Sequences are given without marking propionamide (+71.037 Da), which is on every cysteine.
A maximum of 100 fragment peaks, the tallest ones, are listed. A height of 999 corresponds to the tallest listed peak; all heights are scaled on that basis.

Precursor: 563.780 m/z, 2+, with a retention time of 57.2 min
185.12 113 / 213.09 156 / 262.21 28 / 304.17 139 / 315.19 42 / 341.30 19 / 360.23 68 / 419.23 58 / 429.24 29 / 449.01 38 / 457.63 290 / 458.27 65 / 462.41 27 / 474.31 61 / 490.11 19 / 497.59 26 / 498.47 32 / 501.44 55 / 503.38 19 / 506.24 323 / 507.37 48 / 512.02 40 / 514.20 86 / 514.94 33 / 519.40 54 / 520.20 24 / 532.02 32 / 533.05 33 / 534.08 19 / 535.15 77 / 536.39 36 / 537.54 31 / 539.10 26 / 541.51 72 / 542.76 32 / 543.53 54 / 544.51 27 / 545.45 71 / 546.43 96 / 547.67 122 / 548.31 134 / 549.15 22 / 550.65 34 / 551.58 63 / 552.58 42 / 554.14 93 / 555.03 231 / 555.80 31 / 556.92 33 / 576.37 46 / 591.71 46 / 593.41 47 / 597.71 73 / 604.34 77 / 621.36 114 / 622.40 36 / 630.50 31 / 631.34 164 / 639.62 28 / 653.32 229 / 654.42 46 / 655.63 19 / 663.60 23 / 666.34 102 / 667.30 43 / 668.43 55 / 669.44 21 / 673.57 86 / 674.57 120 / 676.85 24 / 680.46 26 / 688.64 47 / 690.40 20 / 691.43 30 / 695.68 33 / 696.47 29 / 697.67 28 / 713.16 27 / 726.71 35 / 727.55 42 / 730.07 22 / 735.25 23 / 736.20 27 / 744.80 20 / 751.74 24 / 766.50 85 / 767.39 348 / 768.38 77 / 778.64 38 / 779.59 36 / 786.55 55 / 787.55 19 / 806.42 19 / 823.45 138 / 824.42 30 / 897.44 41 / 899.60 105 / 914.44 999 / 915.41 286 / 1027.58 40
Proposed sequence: VLFNFSDER
Confidence: tentative
Could also be: VIFNFSDER (tentative)
Leucine and isoleucine cannot be told apart here.
Peak labels for the first candidate:
914.44  y7
767.39  y6
506.24  y4
457.63  y7^2
915.41  y7 iso1
555.03  parent-H2O^2
653.32  y5
213.09  b2
304.17  y2
823.45  b7
621.36  b5
185.12  a2
514.20  y8^2
768.38  y6 iso1
604.34  b5-NH3
360.23  b3
474.31  b4
419.23  y3
507.37  y4 iso1
654.42  y5 iso1
897.44  y7-NH3
1027.58  y8
622.40  b5 iso1
691.43  b6-NH3
824.42  b7 iso1
690.40  b6-H2O
806.42  b7-NH3

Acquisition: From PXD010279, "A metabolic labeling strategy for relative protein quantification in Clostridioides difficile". The sample was sourced from Clostridioides difficile 630. Recorded for this sample: strain: 630Δerm; material: cells; extract: cytosolic protein fraction; medium: brain heart infusion (BHI) complex medium; time: late exponential phase; internal standard: 15N-labelled cells grown on 15N-CDCM. enzyme=trypsin. MS2 spectra: CID, acquired on LTQ Orbitrap Velos. Fragment m/z values are accurate only to about 0.5.